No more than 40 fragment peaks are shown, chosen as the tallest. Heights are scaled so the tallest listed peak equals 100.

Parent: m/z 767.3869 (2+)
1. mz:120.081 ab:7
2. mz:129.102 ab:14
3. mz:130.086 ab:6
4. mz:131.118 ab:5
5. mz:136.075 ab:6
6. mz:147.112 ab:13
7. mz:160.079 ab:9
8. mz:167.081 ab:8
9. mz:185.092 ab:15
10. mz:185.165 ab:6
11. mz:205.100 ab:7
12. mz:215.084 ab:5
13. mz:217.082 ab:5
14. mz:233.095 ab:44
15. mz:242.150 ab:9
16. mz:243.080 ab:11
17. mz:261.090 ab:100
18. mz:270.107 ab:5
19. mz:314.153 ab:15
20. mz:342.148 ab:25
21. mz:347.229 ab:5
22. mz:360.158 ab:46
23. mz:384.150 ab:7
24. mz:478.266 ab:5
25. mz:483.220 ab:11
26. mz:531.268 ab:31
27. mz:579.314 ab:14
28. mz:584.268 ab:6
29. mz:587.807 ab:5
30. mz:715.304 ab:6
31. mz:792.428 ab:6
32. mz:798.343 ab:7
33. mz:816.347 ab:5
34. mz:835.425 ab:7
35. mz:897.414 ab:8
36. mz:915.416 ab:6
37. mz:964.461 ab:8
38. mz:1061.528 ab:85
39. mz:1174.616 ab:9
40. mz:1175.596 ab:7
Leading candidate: unknown
Observed mass: 1532.759 Da

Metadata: Protein digestion was performed with trypsin. MS/MS acquired on Q Exactive.